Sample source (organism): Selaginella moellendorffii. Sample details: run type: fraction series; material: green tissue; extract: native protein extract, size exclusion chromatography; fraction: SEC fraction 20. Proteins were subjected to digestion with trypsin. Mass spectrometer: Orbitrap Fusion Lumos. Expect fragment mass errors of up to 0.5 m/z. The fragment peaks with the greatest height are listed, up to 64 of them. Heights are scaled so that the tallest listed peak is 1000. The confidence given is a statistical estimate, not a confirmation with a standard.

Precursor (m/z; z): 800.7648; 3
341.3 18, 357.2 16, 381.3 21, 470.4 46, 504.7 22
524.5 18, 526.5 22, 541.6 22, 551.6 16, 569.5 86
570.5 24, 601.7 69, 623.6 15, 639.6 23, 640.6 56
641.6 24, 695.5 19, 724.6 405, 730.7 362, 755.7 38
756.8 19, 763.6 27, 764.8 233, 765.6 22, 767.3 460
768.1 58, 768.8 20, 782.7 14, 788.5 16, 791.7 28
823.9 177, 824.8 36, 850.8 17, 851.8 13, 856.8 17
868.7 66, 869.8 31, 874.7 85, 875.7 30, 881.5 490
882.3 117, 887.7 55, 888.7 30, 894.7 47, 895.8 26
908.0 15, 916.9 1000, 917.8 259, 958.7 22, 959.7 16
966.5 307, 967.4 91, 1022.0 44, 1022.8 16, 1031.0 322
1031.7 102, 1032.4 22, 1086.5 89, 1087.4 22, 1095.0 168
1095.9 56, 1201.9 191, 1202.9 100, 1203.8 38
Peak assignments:
y14 2+ 767.3
y15 2+ +L 823.9
y16 2+ +D 881.5
y17 2+ +A 916.9
y18 2+ +V 966.5
y19 2+ +E 1031.0
y20 2+ +Q 1095.0
b4 470.4
b5 +V 569.5
b6 +A 640.6
b7 +D 755.7
b8 +L 868.7
b5 13C 570.5
b6 13C 641.6
b7 13C 756.8
b8 13C 869.8
Sequences that fit:
1) LVQEVADLPLAEDIPIAHDSVR 90%
PTMs: none
Molecular formula: C106H174N28O35
Calculated monoisotopic mass: 2399.2696 Da
Precursor mass error: +1.2 ppm
Backbone bonds with an ion: 7 of 21
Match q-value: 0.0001